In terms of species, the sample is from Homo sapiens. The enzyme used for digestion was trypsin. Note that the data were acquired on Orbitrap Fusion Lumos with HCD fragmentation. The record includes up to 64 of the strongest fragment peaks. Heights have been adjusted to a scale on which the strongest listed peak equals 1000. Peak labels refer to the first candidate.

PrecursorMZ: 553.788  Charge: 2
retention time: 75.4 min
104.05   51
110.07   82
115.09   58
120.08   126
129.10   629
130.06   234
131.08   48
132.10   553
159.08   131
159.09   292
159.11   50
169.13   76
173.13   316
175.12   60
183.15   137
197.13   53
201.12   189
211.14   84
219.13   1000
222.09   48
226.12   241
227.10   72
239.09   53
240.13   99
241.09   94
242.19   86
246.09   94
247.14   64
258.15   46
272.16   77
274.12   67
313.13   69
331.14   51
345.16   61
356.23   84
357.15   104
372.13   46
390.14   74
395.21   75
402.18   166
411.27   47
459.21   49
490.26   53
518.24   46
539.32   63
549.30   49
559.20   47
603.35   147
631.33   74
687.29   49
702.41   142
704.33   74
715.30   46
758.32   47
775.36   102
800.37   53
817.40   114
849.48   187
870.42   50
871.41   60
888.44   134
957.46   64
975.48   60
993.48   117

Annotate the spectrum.
104.05 (imm(M)); 132.10 (y(1)); 159.09 (imm(W)); 201.12 (y(2)-H2O); 219.13 (y(2)); 242.19 (b(2)); 272.16 (y(3)-H2O); 313.13 (internal GSW-H2O); 331.14 (internal GSW); 345.16 (internal SWA); 356.23 (b(3)); 390.14 (internal NMGS); 402.18 (internal GSWA); 631.33 (b(6)); 800.37 (b(7)-NH3); 817.40 (b(7)); 870.42 (b(8)-H2O); 871.41 (b(8)-NH3); 888.44 (b(8)); 957.46 (b(9)-H2O); 975.48 (b(9)); 993.48 (y(9))

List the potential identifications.
IKNMGSWASL
Posterior probability: 99%

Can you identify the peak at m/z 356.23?
The identity of the m/z 356.23 peak is b(3): the first 3 residues (IKN), charge 1+.

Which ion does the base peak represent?
What appears at m/z 219.13 is y(2), namely the last 2 residues (SL), charge 1+.

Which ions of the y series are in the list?
y1, y2 and y9.

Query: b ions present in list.
b2, b3, b6, b7, b8 and b9.